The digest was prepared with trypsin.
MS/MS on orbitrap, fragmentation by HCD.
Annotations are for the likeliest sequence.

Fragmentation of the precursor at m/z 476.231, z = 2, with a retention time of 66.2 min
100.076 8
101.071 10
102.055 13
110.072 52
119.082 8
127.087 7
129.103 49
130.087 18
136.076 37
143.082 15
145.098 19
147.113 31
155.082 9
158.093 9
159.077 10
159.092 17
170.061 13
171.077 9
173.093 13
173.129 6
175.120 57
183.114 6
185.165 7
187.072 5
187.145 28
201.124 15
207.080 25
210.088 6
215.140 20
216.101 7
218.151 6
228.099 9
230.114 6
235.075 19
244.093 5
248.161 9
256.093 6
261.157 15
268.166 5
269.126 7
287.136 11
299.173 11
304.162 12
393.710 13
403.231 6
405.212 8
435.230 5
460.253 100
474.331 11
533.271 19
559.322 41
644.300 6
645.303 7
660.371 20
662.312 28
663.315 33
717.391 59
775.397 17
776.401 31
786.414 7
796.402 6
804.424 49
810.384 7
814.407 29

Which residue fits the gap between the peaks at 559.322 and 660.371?
The gap is 101.049, which matches threonine (T), residue mass 101.048.

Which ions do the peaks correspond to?
mz,ion
175.120,y1+ +R
304.162,y2+ +E
403.231,y3+ +V
460.253,y4+ +G
559.322,y5+ +V
660.371,y6+ +T
717.391,y7+ +G
804.424,y8+ +S
235.075,b2+ +M[+15.9949]S
158.093,y1-NH3+
287.136,y2-NH3+
786.414,y8-H2O+
393.710,y8-H2O++
171.077,b2-CH4SO+
228.099,b3-CH4SO+
207.080,a2+
102.055,imm E

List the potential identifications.
M[+15.9949]SGTVGVER
ID confidence: 99%

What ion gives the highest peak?
Identity of m/z 460.253: y4+ - the last 4 residues (GVER), charge 1+.

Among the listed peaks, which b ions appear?
b2.

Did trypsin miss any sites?
None were missed.